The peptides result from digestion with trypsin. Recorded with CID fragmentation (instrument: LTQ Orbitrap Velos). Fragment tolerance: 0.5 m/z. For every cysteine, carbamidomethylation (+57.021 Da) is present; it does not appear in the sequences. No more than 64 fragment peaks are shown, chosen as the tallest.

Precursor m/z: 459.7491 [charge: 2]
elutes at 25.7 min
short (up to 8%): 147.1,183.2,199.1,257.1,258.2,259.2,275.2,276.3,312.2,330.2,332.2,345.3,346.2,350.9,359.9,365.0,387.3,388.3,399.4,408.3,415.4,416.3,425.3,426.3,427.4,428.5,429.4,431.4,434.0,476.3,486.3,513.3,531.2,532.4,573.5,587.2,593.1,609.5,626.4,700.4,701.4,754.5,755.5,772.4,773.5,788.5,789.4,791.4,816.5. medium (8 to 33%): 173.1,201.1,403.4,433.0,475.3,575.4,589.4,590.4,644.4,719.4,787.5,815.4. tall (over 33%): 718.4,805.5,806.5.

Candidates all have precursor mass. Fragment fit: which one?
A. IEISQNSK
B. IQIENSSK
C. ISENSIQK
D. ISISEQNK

C
The b and y ions that match come to 5 for A, 4 for B, 14 for C and 8 for D.

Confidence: very strong
Fragment matches:
y1 147.1
a2 173.1
b2-H2O 183.2
b2 201.1
y2-NH3 258.2
y2 275.2
b3-H2O 312.2
b3 330.2
y3 388.3
y7^2 403.4
y4 475.3
y4 M+1 476.3
b5-H2O 513.3
b5 531.2
y5 589.4
y5 M+1 590.4
b6-H2O 626.4
b6 644.4
y6-H2O 700.4
y6-NH3 701.4
y6 718.4
y6 M+1 719.4
b7-H2O 754.5
b7-NH3 755.5
b7 772.4
y7-H2O 787.5
y7 805.5
y7 M+1 806.5